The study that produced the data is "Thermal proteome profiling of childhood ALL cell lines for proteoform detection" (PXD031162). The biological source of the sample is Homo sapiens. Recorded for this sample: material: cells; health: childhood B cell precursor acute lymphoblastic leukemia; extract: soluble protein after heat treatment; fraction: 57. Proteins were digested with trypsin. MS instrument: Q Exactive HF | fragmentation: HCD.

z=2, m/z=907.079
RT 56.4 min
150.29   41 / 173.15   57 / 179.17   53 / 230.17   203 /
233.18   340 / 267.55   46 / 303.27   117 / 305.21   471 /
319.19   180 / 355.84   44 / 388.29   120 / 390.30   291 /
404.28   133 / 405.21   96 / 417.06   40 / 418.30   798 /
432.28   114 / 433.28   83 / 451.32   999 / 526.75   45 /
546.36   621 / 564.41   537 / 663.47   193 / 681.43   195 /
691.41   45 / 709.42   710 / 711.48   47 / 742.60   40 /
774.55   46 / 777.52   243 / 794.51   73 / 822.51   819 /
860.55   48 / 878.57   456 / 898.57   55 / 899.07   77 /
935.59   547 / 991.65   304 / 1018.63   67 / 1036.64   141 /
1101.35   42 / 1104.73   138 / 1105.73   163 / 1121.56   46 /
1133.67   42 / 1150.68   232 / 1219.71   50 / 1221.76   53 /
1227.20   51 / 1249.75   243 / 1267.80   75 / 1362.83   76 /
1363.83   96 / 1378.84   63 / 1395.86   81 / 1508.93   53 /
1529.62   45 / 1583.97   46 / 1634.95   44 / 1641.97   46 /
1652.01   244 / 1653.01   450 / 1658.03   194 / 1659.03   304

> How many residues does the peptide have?
Peptide length = 10 residues.

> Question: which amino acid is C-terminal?
Lysine, written K.

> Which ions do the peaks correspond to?
y1 +K(tmtpro): 451.32
y2 +L: 564.41
y3 +V: 663.47
y4 +N: 777.52
y5 +T: 878.57
y6 +I: 991.65
y7 +I: 1104.73
y8 +Y: 1267.80
y9 +Q: 1395.86
b1 +(tmtpro)-L: 418.30
b2 +Q: 546.36
b3 +Y: 709.42
b4 +I: 822.51
b5 +I: 935.59
b6 +T: 1036.64
b7 +N: 1150.68
b8 +V: 1249.75
b9 +L: 1362.83
y5-H2O: 860.55
y9-NH3: 1378.84
b3-H2O: 691.41
b6-H2O: 1018.63
a1: 390.30
a3: 681.43
a4: 794.51
p-NH3++: 898.57
internal QYI: 405.21
intact tag: 305.21
p-NH3++ 13C: 899.07
y7 13C: 1105.73
b9 13C: 1363.83

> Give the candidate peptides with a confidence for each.
(tmtpro)-LQYIITNVLK(tmtpro), 0.99

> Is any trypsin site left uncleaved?
Missed cleavages: none.